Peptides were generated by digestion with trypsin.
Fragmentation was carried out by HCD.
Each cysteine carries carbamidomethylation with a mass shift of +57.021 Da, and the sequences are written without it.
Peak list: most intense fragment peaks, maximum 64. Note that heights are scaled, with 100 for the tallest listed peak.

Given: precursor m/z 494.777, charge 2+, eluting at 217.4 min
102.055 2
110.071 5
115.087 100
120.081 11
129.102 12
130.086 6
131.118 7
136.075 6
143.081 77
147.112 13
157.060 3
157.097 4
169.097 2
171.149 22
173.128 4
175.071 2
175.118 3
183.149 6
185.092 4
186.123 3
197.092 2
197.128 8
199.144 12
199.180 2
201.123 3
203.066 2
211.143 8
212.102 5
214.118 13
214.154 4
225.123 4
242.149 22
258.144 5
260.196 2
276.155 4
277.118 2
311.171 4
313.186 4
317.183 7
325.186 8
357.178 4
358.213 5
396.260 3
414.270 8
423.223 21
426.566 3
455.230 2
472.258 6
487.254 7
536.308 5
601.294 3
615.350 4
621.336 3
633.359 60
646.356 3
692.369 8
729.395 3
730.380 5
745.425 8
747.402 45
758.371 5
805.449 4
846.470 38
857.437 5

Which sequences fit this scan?
1) [Carbamyl]-VVNPLFEK (99%)

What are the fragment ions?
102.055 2 imm(E)
110.071 5 n/a
115.087 100 a1
120.081 11 imm(F)
129.102 12 y1-H2O
130.086 6 y1-NH3
131.118 7 n/a
136.075 6 n/a
143.081 77 b1
147.112 13 y1
157.060 3 n/a
157.097 4 n/a
169.097 2 n/a
171.149 22 n/a
173.128 4 n/a
175.071 2 n/a
175.118 3 n/a
183.149 6 PL-CO internal
185.092 4 n/a
186.123 3 VN-CO internal
197.092 2 n/a
197.128 8 n/a
199.144 12 n/a
199.180 2 n/a
201.123 3 n/a
203.066 2 n/a
211.143 8 PL internal
212.102 5 NP internal
214.118 13 VN internal
214.154 4 a2
225.123 4 n/a
242.149 22 b2
258.144 5 y2-H2O
260.196 2 n/a
276.155 4 y2
277.118 2 FE internal
311.171 4 VNP internal
313.186 4 n/a
317.183 7 y5++
325.186 8 NPL internal
357.178 4 n/a
358.213 5 PLF internal
396.260 3 n/a
414.270 8 n/a
423.223 21 y3
426.566 3 n/a
455.230 2 n/a
472.258 6 n/a
487.254 7 PLFE internal
536.308 5 y4
601.294 3 n/a
615.350 4 y5-H2O
621.336 3 n/a
633.359 60 y5
646.356 3 n/a
692.369 8 n/a
729.395 3 y6-H2O
730.380 5 y6-NH3
745.425 8 n/a
747.402 45 y6
758.371 5 n/a
805.449 4 n/a
846.470 38 y7
857.437 5 n/a